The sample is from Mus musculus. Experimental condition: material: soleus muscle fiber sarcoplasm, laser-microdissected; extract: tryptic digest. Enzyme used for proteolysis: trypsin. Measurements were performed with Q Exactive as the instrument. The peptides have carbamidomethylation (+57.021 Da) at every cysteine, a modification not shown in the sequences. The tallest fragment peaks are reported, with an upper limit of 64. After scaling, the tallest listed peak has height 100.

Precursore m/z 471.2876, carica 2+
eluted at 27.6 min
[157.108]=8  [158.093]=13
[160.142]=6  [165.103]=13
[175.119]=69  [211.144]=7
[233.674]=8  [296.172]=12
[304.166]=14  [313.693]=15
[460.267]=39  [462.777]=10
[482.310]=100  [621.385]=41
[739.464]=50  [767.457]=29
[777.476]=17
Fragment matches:
  175.119 y1
  482.310 y4
  304.166 b2
  460.267 b3
  767.457 b6
  157.108 y1-H2O
  158.093 y1-NH3
  621.385 y5-NH3
  777.476 y6-NH3
  739.464 a6
  462.777 precursor-NH3++
  211.144 internal PL
First choice: FK[Formyl]RPPLR
Certainty: fairly high, 90%
Modifications: formylation on K2; Precursor error: -0.0 ppm; Intensity explained: 88%; Observed mass: 940.561 Da